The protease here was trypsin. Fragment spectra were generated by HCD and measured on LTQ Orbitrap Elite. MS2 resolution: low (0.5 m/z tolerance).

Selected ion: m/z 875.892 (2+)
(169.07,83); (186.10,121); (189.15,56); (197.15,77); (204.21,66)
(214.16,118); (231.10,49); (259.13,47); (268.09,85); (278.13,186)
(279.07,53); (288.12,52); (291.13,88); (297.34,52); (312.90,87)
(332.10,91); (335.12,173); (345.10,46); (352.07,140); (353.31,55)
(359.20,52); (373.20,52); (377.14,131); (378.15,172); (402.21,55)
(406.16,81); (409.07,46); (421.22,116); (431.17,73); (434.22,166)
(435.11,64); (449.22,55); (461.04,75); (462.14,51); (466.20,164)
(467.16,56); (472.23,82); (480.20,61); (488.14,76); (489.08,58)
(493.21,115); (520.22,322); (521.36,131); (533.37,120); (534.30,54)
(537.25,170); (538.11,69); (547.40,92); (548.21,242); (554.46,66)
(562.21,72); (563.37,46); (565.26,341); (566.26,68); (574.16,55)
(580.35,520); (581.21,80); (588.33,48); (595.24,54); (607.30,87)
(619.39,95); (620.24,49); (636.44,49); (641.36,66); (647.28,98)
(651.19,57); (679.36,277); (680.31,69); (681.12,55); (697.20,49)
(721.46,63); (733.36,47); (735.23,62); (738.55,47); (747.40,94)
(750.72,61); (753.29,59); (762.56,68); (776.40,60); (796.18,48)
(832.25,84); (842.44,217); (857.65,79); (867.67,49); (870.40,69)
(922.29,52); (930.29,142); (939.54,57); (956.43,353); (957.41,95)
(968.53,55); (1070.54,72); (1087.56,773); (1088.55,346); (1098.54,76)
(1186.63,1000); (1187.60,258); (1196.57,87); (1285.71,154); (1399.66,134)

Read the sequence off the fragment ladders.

Precursor neutral mass is 1749.769 Da (m/z 875.892, charge state 2+).

The y ions, taken from the C-terminus, build up from water plus a proton (19.018):
y2 204.21: +185.19 = a gap, perhaps A + N, or G + K/Q
y3 291.13: +86.92 = S
y4 378.15: +87.02 = S
y5 493.21: +115.06 = D
y6 580.35: +87.14 = S
y7 679.36: +99.01 = V
y8 842.44: +163.08 = Y
y9 956.43: +113.99 = N
y10 1087.56: +131.13 = M
y11 1186.63: +99.07 = V
y12 1285.71: +99.08 = V
y13 1399.66: +113.95 = N
Mass difference, last y ion to MH+: 351.12 = an unresolved gap

b ladder as read from the N-terminus, with a proton (1.007) as the base:
b2 189.15: +188.14 = a gap, perhaps G + M, or S + T
b3 352.07: +162.92 = Y
b4 466.20: +114.13 = N
b5 565.26: +99.06 = V

Sequence with mass gaps: (188.14 Da)YNVVMNYVSDSS(185.19 Da).

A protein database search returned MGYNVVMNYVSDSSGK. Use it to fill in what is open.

- MG: calculated 188.062, observed 188.14
- GK: calculated 185.116, observed 185.19
Peptide mass: 1749.770 Da (calculated).

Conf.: firm
Explained peaks:
186.10 y(2)-H2O+
189.15 b(2)+
204.21 y(2)+
291.13 y(3)+
335.12 b(3)-NH3+
352.07 b(3)+
378.15 y(4)+
449.22 b(4)-NH3+
466.20 b(4)+
467.16 b(4)+ isotope
493.21 y(5)+
537.25 a(5)+
547.40 b(5)-H2O+
548.21 b(5)-NH3+
562.21 y(6)-H2O+
565.26 b(5)+
566.26 b(5)+ isotope
580.35 y(6)+
581.21 y(6)+ isotope
636.44 a(6)+
647.28 b(6)-NH3+
679.36 y(7)+
680.31 y(7)+ isotope
842.44 y(8)+
956.43 y(9)+
957.41 y(9)+ isotope
1070.54 y(10)-NH3+
1087.56 y(10)+
1088.55 y(10)+ isotope
1186.63 y(11)+
1187.60 y(11)+ isotope
1285.71 y(12)+
1399.66 y(13)+